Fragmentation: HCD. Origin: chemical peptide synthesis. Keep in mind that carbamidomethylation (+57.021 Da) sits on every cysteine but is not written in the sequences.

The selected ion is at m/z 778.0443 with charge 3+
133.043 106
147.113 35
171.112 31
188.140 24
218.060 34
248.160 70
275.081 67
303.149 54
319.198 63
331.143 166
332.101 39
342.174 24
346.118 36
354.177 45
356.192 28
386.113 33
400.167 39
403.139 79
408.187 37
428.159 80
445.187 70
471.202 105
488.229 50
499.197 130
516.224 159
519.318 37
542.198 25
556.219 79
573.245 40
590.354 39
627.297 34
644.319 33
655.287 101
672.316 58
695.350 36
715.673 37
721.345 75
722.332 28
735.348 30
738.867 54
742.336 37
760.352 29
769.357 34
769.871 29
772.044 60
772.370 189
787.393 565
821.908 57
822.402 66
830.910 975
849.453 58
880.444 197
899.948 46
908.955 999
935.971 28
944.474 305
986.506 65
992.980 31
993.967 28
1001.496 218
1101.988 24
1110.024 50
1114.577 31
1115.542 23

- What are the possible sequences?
  LGCNAGVSPSFQQHCVASLATK (99%)

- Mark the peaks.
  - 133.043: C(cam) immonium
- 147.113: y1
- 171.112: b2
- 218.060: int(GC)
- 248.160: y2
- 275.081: int(CN)
- 303.149: a3
- 319.198: y3
- 331.143: b3
- 332.101: int(GCN)
- 346.118: int(CNA)
- 403.139: int(GCNA)
- 428.159: b4-NH3
- 445.187: b4
- 488.229: a5
- 499.197: b5-NH3
- 516.224: b5
- 519.318: y5
- 556.219: b6-NH3
- 573.245: b6
- 590.354: y6
- 644.319: a7
- 655.287: b7-NH3
- 672.316: b7
- 695.350: y12²⁺
- 721.345: y20³⁺
- 738.867: y13²⁺
- 742.336: b14²⁺
- 772.044: parent-H2O³⁺
- 772.370: parent-NH3³⁺
- 787.393: y14²⁺
- 821.908: y15-H2O²⁺
- 822.402: y15-NH3²⁺
- 830.910: y15²⁺
- 849.453: y8
- 880.444: y16²⁺
- 899.948: y17-H2O²⁺
- 908.955: y17²⁺
- 944.474: y18²⁺
- 986.506: y9
- 992.980: y19-NH3²⁺
- 1001.496: y19²⁺
- 1110.024: y21²⁺
- 1114.577: y10